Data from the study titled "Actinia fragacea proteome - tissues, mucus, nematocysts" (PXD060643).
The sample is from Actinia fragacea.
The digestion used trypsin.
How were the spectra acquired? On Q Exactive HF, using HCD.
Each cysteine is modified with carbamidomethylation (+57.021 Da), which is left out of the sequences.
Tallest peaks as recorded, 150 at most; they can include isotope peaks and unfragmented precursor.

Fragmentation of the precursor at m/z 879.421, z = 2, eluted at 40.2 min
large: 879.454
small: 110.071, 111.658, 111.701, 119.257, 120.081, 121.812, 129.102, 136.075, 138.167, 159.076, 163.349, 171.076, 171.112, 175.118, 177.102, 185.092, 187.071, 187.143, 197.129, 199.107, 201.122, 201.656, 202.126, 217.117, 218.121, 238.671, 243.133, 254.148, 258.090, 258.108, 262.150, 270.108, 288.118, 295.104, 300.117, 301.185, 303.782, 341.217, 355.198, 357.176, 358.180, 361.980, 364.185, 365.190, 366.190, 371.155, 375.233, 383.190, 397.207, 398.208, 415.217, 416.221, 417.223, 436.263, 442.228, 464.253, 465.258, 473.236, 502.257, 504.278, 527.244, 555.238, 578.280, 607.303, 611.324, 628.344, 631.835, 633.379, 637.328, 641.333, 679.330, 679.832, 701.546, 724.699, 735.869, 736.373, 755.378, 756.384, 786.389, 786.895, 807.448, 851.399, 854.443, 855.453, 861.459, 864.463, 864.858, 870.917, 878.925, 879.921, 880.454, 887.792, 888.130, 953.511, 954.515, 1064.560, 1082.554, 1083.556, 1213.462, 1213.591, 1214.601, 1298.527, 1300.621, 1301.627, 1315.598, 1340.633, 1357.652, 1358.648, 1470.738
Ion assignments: 175.12: y1 | 262.15: y2 | 375.23: y3 | 504.28: y4 | 641.33: y5 | 755.38: y6 | 854.44: y7 | 953.51: y8 | 1082.55: y9 | 1213.59: y10 | 607.30: y10^2 | 1300.62: y11 | 1357.65: y12 | 679.33: y12^2 | 1470.74: y13 | 735.87: y13^2 | 786.39: y14^2 | 187.07: b2 | 288.12: b3 | 1340.63: y12-NH3 | 270.11: b3-H2O | 383.19: b4-H2O | 527.24: b6-H2O | 159.08: a2 | 870.92: parent-NH3^2 | 171.11: int(LG) | 201.12: int(LS) | 243.13: int(EL) | 442.23: int(EVVN) | 110.07: imm H | 679.83: y12^2 iso1 | 736.37: y13^2 iso1 | 756.38: y6 iso1 | 786.90: y14^2 iso1 | 855.45: y7 iso1 | 954.52: y8 iso1 | 1083.56: y9 iso1 | 1214.60: y10 iso1 | 1301.63: y11 iso1 | 1358.65: y12 iso1
Best hit: GETLGSMEVVNHELSR - good
Bonds covered: 14 of 15 | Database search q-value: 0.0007 | Protein: Protein DEK-like (LOC116304107, A0A6P8ITV5) | Residues the ladder does not order: G1-E2